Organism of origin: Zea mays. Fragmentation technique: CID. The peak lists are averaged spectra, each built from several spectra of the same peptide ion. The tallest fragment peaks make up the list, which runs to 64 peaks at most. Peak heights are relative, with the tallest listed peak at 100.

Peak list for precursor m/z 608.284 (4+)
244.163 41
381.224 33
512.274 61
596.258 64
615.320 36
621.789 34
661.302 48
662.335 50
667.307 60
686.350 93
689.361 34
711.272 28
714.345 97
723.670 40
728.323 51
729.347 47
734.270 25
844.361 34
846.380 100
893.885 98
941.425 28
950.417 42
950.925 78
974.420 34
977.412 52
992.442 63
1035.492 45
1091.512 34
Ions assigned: 846.380 is y(7) | 893.885 is y(15)^2 | 686.350 is y(6) | 950.925 is y(16)^2 iso1 | 596.258 is y(15)^3 | 977.412 is y(8) | 1035.492 is y(18)^2 | 950.417 is y(16)^2 | 244.163 is y(2) | 723.670 is y(19)^3 | 615.320 is y(5) | 381.224 is y(3) | 941.425 is y(16)-18^2
Possible sequences:
1. TC[Carbamidomethyl]VAVLTGHN[Deamidated]HYVMC[Carbamidomethyl]ASFHPK | confident
Formula: C106H160N30O30S3
Calculated mass: 2429.1079 Da
Cleavages seen: 10 of 20
Residues whose order the peaks leave open: T1-C2, A4-V5, T7-V13, S17-F18, P20-K21